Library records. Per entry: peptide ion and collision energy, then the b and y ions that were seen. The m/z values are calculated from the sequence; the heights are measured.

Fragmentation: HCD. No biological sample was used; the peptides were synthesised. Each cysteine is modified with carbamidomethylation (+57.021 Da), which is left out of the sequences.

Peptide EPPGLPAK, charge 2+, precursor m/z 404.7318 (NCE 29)
147.113|19 y1;
218.150|9 y2;
227.103|3 b2;
291.684|48 y6++;
315.203|97 y3;
340.211|7 y7++;
428.287|8 y4;
485.308|26 y5;
582.361|100 y6;
679.414|1 y7

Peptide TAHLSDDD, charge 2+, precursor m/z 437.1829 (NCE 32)
134.045|92 y1;
173.092|5 b2;
249.072|22 y2;
255.637|4 b5++;
310.151|100 b3;
313.151|5 b6++;
370.664|2 b7++;
423.235|28 b4;
451.131|1 y4;
510.267|13 b5;
625.294|25 b6;
701.274|2 y6;
740.321|19 b7

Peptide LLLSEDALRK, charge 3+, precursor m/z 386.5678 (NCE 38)
147.113|9 y1;
208.653|1 y3++;
227.175|29 b2;
244.171|6 y4++;
301.685|6 y5++;
303.214|14 y2;
340.259|1 b3;
366.206|4 y6++;
409.722|14 y7++;
416.298|19 y3;
466.264|3 y8++;
487.335|71 y4;
602.362|62 y5;
731.405|37 y6;
818.437|100 y7;
931.521|8 y8

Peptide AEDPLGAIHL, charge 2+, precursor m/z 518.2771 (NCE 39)
132.102|1 y1;
201.087|50 b2;
269.161|100 y2;
316.114|14 b3;
360.724|16 y7++;
382.245|14 y3;
413.167|1 b4;
418.237|1 y8++;
453.282|7 y4;
510.303|38 y5;
526.251|1 b5;
583.272|1 b6;
623.388|17 y6;
654.309|1 b7;
720.440|17 y7;
835.467|4 y8

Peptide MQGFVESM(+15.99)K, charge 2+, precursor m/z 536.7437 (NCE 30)
147.113|7 y1;
260.106|50 b2;
294.148|7 y2;
305.149|1 y5++;
317.128|13 b3;
381.180|22 y3;
464.196|3 b4;
471.223|5 y8++;
510.223|24 y4;
563.265|1 b5;
609.291|21 y5;
756.360|10 y6;
813.381|100 y7;
941.440|8 y8